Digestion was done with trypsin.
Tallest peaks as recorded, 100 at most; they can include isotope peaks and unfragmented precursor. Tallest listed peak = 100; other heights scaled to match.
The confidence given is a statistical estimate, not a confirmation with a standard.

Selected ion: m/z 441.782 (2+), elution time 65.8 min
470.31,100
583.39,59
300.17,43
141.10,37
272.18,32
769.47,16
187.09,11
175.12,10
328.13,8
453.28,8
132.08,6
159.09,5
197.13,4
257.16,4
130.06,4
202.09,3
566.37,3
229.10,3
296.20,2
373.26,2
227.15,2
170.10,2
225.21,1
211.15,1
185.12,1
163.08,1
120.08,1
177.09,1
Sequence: LWIPVVR
Estimated confidence: 0.99
Competing matches: n/a
Modifications: none
Calculated mass: 881.5487 Da
Bonds covered: 5 of 6
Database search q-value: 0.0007
Neutral mass: 881.549 Da
Order not shown by the fragments: none
Marked peaks: 175.12 -> y1 | 373.26 -> y3 | 470.31 -> y4 | 583.39 -> y5 | 769.47 -> y6 | 300.17 -> b2 | 257.16 -> y2-NH3 | 453.28 -> y4-NH3 | 566.37 -> y5-NH3 | 272.18 -> a2 | 197.13 -> internal PV | 296.20 -> internal PVV | 159.09 -> Imm-W